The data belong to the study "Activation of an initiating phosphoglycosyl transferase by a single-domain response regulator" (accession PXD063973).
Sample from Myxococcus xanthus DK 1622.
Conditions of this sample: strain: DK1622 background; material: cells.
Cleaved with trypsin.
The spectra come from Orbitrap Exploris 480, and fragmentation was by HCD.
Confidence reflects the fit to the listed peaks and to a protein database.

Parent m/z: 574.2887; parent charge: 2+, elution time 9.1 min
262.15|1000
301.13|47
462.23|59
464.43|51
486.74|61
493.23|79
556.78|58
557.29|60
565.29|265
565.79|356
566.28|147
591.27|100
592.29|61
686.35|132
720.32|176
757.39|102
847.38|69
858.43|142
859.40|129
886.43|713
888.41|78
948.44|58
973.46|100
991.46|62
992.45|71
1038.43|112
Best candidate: ASIREEAESR (99%)
Modifications: none
Theoretical neutral mass: 1146.5629 Da
Precursor mass error: -0.1 ppm
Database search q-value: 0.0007
Protein match: Transcriptional regulator (MXAN_5814, Q1D072)
Residues: 108-117
Species: Myxococcus xanthus
Specificity: one end was not made by the enzyme
Residues whose order the peaks leave open: A1-R4
Labelled peaks: y2 262.15, y4 462.23, y5 591.27, y6 720.32, b6 686.35, b7 757.39, b8 886.43, b9 973.46, y7-NH3 859.40, y8-NH3²⁺ 486.74, a8 858.43, prec-H2O²⁺ 565.29, prec-H2O²⁺ 13C 565.79